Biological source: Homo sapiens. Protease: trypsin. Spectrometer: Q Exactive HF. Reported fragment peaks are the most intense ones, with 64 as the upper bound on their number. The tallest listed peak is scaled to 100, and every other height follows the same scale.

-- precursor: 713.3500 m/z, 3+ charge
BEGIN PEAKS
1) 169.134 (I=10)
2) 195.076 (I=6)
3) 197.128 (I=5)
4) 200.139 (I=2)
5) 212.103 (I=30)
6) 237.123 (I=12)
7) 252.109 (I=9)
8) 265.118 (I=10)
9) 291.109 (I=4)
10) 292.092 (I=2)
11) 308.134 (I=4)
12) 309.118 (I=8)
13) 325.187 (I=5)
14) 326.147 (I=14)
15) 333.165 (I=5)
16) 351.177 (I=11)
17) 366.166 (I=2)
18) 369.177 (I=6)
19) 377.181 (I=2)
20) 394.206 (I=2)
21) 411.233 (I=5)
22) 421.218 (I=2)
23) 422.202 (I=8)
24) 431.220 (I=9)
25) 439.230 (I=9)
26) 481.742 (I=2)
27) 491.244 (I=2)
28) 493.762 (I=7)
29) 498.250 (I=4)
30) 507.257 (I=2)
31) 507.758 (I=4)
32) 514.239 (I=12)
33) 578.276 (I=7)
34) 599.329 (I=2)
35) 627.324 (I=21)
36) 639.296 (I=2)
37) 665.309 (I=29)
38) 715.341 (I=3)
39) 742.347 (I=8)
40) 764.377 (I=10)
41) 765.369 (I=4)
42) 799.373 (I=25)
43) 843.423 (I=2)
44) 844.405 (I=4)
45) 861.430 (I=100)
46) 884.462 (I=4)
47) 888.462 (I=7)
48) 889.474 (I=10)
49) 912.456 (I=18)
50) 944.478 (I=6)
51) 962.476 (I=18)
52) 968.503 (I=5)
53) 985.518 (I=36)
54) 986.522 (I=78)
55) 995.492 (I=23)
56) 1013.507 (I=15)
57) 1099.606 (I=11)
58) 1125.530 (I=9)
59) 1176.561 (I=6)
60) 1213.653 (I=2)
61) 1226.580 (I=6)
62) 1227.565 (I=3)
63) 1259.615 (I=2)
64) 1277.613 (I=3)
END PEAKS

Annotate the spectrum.
y4 491.244, y5 +S 578.276, y6 +S 665.309, y7 +V 764.377, y8 +P 861.430, y8^2 431.220, y9 +T 962.476, y9^2 481.742, y10 +Y 1125.530, y11 +T 1226.580, b2 +HN 252.109, b3 +V 351.177, b4 +Y 514.239, b5 +I 627.324, b6 +N[+0.9840] 742.347, b7 +G 799.373, b8 +I 912.456, b9 +T 1013.507, b9^2 507.257, b10 +Y 1176.561, b11 +T 1277.613, y4-18^2 237.123, y8-18 843.423, y8-17 844.405, b3-18 333.165, b9-18 995.492, b9-18^2 498.250, b11-18 1259.615, a5 599.329, a8 884.462, int. PV-28 169.134, int. PV 197.128, int. TY 265.118, int. TYT 366.166, int. NVY 377.181

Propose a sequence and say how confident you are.
- HNVYIN[+0.9840]GITYTPVSSTNEK (confidence 0.99)

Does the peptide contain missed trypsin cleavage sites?
No site was missed.

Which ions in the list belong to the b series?
b2, b3, b4, b5, b6, b7, b8, b9, b10 and b11.